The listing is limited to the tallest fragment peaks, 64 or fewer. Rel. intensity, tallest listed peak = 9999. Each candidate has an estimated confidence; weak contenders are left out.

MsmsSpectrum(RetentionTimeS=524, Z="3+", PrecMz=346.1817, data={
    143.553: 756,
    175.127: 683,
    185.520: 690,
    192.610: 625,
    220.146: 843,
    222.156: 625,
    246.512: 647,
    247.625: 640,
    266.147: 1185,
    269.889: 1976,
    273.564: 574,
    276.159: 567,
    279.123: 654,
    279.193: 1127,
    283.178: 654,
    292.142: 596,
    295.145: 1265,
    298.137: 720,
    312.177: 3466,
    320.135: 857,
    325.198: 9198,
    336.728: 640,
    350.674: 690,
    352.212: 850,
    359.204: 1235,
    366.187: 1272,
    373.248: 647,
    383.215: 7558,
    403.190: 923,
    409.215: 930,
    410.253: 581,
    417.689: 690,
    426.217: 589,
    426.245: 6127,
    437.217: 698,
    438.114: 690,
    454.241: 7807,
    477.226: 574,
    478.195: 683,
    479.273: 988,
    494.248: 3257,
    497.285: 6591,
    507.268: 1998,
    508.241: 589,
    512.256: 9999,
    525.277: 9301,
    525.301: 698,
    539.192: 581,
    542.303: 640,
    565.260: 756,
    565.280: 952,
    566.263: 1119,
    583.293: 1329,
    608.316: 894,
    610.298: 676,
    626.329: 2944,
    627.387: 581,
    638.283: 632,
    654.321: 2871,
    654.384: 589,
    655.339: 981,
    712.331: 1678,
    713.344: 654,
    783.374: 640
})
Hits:
* RPAEAEAHR: confident
Modified residues: none
Formula: C42H69N17O14
Theoretical neutral mass: 1035.5210 Da
Precursor error: +2.2 ppm
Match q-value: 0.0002
Organism: Homo sapiens
Measured neutral mass: 1035.523 Da
Matched peaks: {"247.625": "y(4)-H2O++", "298.137": "internal PAE", "312.177": "y(2)", "325.198": "b(3)", "366.187": "y(3)-NH3", "383.215": "y(3)", "426.245": "a(4)", "437.217": "b(4)-NH3", "454.241": "b(4)", "494.248": "y(4)-H2O", "497.285": "a(5)", "507.268": "b(5)-H2O", "512.256": "y(4)", "525.277": "b(5)", "565.280": "y(5)-H2O", "566.263": "y(5)-NH3", "583.293": "y(5)", "626.329": "a(6)", "654.321": "b(6)", "712.331": "y(6)", "783.374": "y(7)"}

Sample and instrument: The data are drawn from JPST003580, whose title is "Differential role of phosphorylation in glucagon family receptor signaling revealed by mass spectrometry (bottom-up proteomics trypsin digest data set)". This sample is of Homo sapiens origin. Recorded for this sample: strain: FreeStyle 293-F; material: cells; treatment: biotinylated GCGR agonist; dose: 1 µM; time: 10 min. The protease used was trypsin.